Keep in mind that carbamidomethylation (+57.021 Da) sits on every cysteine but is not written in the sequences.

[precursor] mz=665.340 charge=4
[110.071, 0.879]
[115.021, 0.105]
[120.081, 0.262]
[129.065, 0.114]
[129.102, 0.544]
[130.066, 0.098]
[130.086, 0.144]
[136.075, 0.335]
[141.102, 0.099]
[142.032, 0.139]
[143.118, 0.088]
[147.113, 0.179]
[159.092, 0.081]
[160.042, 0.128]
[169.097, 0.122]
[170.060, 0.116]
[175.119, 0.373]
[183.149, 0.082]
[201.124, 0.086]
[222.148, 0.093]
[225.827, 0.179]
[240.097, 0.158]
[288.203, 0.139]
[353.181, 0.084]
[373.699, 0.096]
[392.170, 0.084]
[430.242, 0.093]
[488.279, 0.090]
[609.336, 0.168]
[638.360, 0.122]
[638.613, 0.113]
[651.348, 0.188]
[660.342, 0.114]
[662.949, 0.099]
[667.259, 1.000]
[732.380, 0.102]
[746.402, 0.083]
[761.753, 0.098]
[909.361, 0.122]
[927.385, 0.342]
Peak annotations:
175.119 y1 +R
288.203 y2 +L
488.279 y4 +AE
651.348 y5 +Y
240.097 b2 +[Gln->pyro-Glu]-QQ
353.181 b3 +L
110.071 Imm-H
120.081 Imm-F
136.075 Imm-Y
Sequence: [Gln->pyro-Glu]-QQLLTERQNFHMEQLKYAELR
Certainty: 0.90
Formula: C117H184N34O35S | Calculated mass: 2657.3384 Da | Matched intensity: 33% | Bond coverage: 6 of 20 | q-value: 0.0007 | Measured neutral mass: 2657.331 Da | Order not shown by the fragments: Q1-Q2, L4-K16, A18-E19

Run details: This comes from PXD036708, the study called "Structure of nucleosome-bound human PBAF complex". The sample was taken from Homo sapiens. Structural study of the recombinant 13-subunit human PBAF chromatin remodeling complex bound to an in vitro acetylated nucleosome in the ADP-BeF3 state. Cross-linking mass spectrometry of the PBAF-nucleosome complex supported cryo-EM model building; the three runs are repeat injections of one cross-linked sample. The digesting enzyme was trypsin. Peptides were fragmented with HCD and the spectra were recorded on Q Exactive.